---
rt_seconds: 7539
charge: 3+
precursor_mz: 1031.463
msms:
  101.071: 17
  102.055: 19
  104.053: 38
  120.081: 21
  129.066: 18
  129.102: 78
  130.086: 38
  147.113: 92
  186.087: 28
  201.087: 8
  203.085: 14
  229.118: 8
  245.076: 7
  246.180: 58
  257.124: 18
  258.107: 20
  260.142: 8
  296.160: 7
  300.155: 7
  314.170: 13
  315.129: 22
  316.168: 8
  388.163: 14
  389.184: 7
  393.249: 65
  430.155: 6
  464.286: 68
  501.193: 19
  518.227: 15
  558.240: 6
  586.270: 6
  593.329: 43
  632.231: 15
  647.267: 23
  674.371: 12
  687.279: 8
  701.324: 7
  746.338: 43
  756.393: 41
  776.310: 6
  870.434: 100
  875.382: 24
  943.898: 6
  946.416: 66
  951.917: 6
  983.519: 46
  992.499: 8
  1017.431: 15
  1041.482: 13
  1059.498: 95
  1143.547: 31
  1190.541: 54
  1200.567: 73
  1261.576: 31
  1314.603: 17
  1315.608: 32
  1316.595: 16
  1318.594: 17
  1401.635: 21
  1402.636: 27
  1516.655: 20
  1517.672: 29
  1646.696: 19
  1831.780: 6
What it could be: {"MKEEEVEALMAGQEDSNGC(cam)INYEAFVK at M+1": "50%", "MKEEEVEALMAGQEDSN(deam)GC(cam)INYEAFVK": "35%"}
Source protein: Myosin light chain 1/3, skeletal muscle isoform (MYL1, P05976); Location: 163-189; Species: Homo sapiens
Ion assignments, taking the likeliest candidate: y(7) at 870.43; b(9) at 1059.50; y(1) at 147.11; y(1)-H2O at 129.10; y(10) at 1200.57; y(4) at 464.29; b(8) at 946.42; y(3) at 393.25; y(2) at 246.18; b(10) at 1190.54; y(8) at 983.52; b(6) at 746.34; y(5) at 593.33; y(6) at 756.39; imm(M) at 104.05; y(1)-NH3 at 130.09; y(11) M+1 at 1315.61; b(11) at 1261.58; y(9) at 1143.55; int. GQ at 186.09; y(12) M+1 at 1402.64; b(7) at 875.38; b(5) at 647.27; b(5)-H2O 2+ at 315.13; y(12) at 1401.64; imm(F) at 120.08; int. QE at 258.11; imm(E) at 102.06; int. AG at 129.07; int. AGQ at 257.12; imm(Q) at 101.07; b(12) at 1318.59; y(11) at 1314.60; b(4) at 518.23; int. MA at 203.09; int. C(cam)IN at 388.16; int. EAL at 314.17; b(9)-H2O at 1041.48; int. ALM at 316.17; int. EA at 201.09; int. EV at 229.12; b(2) at 260.14; b(3) at 389.18; int. VEA at 300.16; int. EAL-H2O at 296.16; y(12) 2+ at 701.32; int. ED at 245.08; int. GQED at 430.16

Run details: The biological source of the sample is Homo sapiens. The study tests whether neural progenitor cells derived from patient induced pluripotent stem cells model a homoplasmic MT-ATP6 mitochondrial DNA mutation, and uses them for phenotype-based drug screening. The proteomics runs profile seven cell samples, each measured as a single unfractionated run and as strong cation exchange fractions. The sample: method: strong cation exchange fractionation; extract: strong cation exchange peptide fraction; fraction: SCX fraction 2. The peptides come from proteins digested with trypsin. The fragmentation method was HCD.